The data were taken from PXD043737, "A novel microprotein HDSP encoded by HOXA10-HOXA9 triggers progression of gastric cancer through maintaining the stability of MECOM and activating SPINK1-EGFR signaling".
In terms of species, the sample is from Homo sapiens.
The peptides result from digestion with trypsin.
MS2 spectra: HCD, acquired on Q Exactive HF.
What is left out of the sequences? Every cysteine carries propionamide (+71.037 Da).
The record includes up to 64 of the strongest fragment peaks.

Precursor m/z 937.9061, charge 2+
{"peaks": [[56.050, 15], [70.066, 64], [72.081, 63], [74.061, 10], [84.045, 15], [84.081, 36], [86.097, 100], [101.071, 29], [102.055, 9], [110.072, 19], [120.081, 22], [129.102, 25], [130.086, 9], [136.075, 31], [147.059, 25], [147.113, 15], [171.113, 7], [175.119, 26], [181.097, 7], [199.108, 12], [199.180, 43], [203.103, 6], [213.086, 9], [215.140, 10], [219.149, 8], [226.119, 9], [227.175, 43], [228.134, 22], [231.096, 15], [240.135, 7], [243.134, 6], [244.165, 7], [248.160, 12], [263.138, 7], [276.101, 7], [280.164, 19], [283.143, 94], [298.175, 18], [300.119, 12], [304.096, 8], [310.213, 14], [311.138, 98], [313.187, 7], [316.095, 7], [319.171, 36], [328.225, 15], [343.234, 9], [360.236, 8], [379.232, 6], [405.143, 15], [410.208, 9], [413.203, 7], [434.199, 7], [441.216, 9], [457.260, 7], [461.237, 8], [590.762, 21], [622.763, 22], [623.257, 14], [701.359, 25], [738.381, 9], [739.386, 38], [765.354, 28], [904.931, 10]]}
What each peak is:
  70.066 Imm-P
  74.061 Imm-T
  84.045 Imm-E-H2O
  84.081 Imm-K-NH3
  86.097 Imm-L/I
  102.055 Imm-E
  129.102 y1-H2O
  130.086 y1-NH3
  136.075 Imm-Y
  147.113 y1
  199.180 a2
  227.175 b2
  248.160 y2
  310.213 b3-H2O
  328.225 b3
  405.143 int TEC
  457.260 b4
  590.762 y10-CH4SO^2+
  622.763 y10^2+
Interpretation: LLTECPPM(+15.99)M(+15.99)DTEYTK
Confidence: good
Modified residues: oxidation on M8 and oxidation on M9 | Molecular formula: C79H127N17O29S3 | Monoisotopic mass: 1873.8148 Da | Share of listed intensity explained: 38% | Bonds covered: 6 of 14 | Protein: Exportin-2 (CSE1L, P55060) | Taxon: Homo sapiens | Order not shown by the fragments: P6-Y13